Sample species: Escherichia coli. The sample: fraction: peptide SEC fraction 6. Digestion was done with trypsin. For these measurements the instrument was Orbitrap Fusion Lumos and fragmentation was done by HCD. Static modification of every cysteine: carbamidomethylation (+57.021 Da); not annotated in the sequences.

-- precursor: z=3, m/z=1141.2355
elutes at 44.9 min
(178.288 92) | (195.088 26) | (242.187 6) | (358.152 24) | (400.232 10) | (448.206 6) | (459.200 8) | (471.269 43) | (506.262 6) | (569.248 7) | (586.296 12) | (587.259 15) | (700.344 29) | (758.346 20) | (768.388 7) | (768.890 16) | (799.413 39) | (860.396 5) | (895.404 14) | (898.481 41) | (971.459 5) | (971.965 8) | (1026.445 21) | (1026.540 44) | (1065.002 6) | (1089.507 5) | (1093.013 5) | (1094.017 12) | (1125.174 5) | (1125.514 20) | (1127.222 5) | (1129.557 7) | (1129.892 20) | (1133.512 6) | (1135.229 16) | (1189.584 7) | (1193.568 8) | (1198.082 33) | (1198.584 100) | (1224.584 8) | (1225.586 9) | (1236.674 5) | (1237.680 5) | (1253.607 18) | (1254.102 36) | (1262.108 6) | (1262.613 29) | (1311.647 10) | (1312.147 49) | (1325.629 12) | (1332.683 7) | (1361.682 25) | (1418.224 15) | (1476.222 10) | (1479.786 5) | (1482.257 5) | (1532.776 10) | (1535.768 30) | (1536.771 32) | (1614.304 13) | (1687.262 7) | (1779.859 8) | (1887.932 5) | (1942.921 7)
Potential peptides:
1. GHYTQLVVQPLGWYN[Deamidated]EPLTVVMHGDDAPQR	95%
Mods: deamidation on N15
Elemental formula: C154H229N41O46S
Theoretical neutral mass: 3420.6561 Da
Error: +8.3 ppm
Explained intensity: 75%
Backbone bonds with an ion: 21 of 29
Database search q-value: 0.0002
Taxon: Escherichia coli
Stretches of unproven order: G1-H2, P10-L11, Y14-E16, P17-L18, G24-D25, P28-R30
Assignments: b(2) (195.088), b(3) (358.152), y(3) (400.232), y(8)++ (448.206), b(4) (459.200), y(4) (471.269), int YTQL (506.262), b(5)-H2O (569.248), y(5) (586.296), b(5) (587.259), b(6) (700.344), y(7) (758.346), y(14)++ (768.388), b(7) (799.413), y(8) (895.404), b(8) (898.481), y(17)++ (971.965), y(9) (1026.445), b(9) (1026.540), y(18)++ (1065.002), y(10) (1125.514), p-H2O+++ (1135.229), y(21)++ (1198.584), y(11) (1224.584), y(11) isotope (1225.586), b(11) (1236.674), b(11) isotope (1237.680), y(22)-H2O++ (1253.607), y(22)-NH3++ (1254.102), y(22)++ (1262.613), y(23)++ (1312.147), y(12) (1325.629), b(23)++ (1332.683), y(24)++ (1361.682), y(25)++ (1418.224), b(26)++ (1476.222), b(13) (1479.786), y(26)++ (1482.257), y(27)++ (1532.776), y(14) (1535.768), y(14) isotope (1536.771), y(28)++ (1614.304)